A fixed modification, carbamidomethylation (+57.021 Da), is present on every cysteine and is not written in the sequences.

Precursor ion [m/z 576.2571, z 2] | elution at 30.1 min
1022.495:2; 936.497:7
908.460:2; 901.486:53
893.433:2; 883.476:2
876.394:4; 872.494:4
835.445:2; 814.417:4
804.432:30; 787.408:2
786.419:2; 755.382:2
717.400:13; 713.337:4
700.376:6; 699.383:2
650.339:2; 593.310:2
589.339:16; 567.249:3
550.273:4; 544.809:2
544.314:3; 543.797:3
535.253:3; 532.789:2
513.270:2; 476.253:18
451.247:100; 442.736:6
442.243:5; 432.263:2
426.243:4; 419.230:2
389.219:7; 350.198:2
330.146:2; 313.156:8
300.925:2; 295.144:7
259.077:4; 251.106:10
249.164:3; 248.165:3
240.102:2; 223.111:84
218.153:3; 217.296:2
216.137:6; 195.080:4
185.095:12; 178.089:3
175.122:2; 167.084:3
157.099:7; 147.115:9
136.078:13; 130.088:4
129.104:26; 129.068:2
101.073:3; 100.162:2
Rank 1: QM[Oxidation]YYMNSAK, 90%
Chemical formula: C49H74N12O16S2 | Calculated monoisotopic mass: 1150.4787 Da | Intensity explained: 14% | Bond coverage: 6 of 8 | Organism: Brochothrix thermosphacta | Precursor neutral mass: 1150.500 Da | Residues the ladder does not order: Q1-M2, N6-S7
Identified fragments:
  101.073 a1
  129.104 y1-H2O
  130.088 y1-NH3
  136.078 Imm-Y
  147.115 y1
  218.153 y2
  259.077 b2-NH3
  419.230 y4
  550.273 y5
  567.249 prec-H2O²⁺
  713.337 y6
  876.394 y7

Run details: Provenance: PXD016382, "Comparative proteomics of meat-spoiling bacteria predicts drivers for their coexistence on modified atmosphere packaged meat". Sample conditions: material: bacterial cells; medium: meat simulation medium; time: exponential growth phase. Digested with trypsin. Spectra were acquired by HCD fragmentation; the instrument was Q Exactive HF-X.